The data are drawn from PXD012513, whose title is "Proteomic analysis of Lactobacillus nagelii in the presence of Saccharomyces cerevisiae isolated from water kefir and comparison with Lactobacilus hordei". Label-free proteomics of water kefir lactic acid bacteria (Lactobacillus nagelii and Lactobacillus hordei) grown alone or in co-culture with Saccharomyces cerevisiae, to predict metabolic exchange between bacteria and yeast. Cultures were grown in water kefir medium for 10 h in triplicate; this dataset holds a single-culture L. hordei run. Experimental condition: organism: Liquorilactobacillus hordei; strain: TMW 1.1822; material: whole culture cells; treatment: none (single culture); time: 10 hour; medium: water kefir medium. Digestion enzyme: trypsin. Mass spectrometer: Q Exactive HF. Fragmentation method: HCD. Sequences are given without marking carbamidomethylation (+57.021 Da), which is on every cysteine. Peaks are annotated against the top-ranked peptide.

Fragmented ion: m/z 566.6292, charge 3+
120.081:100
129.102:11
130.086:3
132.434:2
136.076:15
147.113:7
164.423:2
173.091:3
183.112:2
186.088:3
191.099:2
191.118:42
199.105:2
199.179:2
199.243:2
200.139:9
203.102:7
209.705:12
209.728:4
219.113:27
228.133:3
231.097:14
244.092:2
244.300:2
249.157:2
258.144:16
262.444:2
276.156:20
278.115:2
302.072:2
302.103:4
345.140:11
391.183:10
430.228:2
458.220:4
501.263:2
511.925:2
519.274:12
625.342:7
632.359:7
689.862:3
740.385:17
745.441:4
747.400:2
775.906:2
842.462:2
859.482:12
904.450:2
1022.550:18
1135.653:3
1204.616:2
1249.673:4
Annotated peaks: {"imm. F": 120.081, "y1-H2O": 129.102, "y1-NH3": 130.086, "imm. Y": 136.076, "y1": 147.113, "int(AT)": 173.091, "a2": 191.118, "int(NI-CO)": 200.139, "int(TE-CO)": 203.102, "b2": 219.113, "int(NI)": 228.133, "int(TE)": 231.097, "int(EN)": 244.092, "y2-H2O": 258.144, "y2": 276.156, "int(YN)": 278.115, "int(TEN)": 345.140, "y3": 391.183, "int(TENI)": 458.220, "y4-H2O": 501.263, "y4": 519.274, "y10^2+": 625.342, "y5": 632.359, "y11^2+": 689.862, "y12^2+": 740.385, "y6": 745.441, "y13^2+": 775.906, "y7-NH3": 842.462, "y7": 859.482, "y8": 1022.550, "y9": 1135.653, "y10": 1249.673}
Proposed sequence: FATENIYNLIKDEK
Match confidence: 99%
Other possibilities: n/a
PTMs: none
Formula: C77H120N18O25
Precursor mass error: -0.8 ppm
Intensity explained: 88%
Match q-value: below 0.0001
Protein: Aldehyde-alcohol dehydrogenase (BSQ49_09535, A0A3Q8CY04)
Location: 89-102
Protein's organism: Liquorilactobacillus hordei
Precursor neutral mass: 1696.866 Da
Order not fixed by the main ion series: none